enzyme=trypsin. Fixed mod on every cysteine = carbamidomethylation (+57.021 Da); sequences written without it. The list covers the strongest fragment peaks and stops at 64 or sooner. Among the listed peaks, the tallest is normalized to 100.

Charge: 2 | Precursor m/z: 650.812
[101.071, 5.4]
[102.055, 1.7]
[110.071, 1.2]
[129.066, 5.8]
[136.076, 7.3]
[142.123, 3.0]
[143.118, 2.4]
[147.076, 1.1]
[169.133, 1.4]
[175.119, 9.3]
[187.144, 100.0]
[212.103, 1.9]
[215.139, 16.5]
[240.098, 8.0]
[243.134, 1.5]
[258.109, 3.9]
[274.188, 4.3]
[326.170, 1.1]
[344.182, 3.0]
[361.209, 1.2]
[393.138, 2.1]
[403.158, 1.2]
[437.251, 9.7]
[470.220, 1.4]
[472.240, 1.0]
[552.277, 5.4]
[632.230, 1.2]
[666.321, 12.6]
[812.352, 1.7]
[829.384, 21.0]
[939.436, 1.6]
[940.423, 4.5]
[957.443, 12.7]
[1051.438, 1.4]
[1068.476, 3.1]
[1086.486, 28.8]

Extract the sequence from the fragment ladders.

Precursor at m/z 650.812 and 2+, hence neutral mass 1299.609 Da.

Series: y; read from: C-terminus; start: water plus a proton (19.018):
y1 175.119: +156.101 = R
y2 274.188: +99.069 = V
y3 437.251: +163.063 = Y
y4 552.277: +115.026 = D
y5 666.321: +114.044 = N
y6 829.384: +163.063 = Y
y7 957.443: +128.059 = Q
y8 1086.486: +129.043 = E
Step from the final y ion to the whole peptide (MH+): 214.13 = a gap (could be L/I + T, in either order)

b series, read from the N-terminus, beginning at a proton (1.007):
b2 215.139: +214.132 = a gap (could be L/I + T, in either order)
b3 344.182: +129.043 = E
b4 472.240: +128.058 = Q

These singly charged ions give only part of the sequence: <214.132>EQYNDYVR.

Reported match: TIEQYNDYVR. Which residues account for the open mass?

Gap 214.132 -> TI (214.132)
Total: 1299.610 Da calculated, 1299.609 Da from the precursor.

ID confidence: 99%
Peak assignments: 187.144 -> a2 | 1086.486 -> y8 | 829.384 -> y6 | 215.139 -> b2 | 957.443 -> y7 | 666.321 -> y5 | 437.251 -> y3 | 175.119 -> y1 | 240.098 -> int. EQ-H2O | 136.076 -> Y immonium | 101.071 -> Q immonium | 552.277 -> y4 | 940.423 -> y7-NH3 | 274.188 -> y2 | 258.109 -> int. EQ | 1068.476 -> y8-H2O | 344.182 -> b3 | 393.138 -> int. YND | 812.352 -> y6-NH3 | 102.055 -> E immonium | 939.436 -> y7-H2O | 243.134 -> int. IE | 470.220 -> y7-H2O 2+ | 326.170 -> b3-H2O | 472.240 -> b4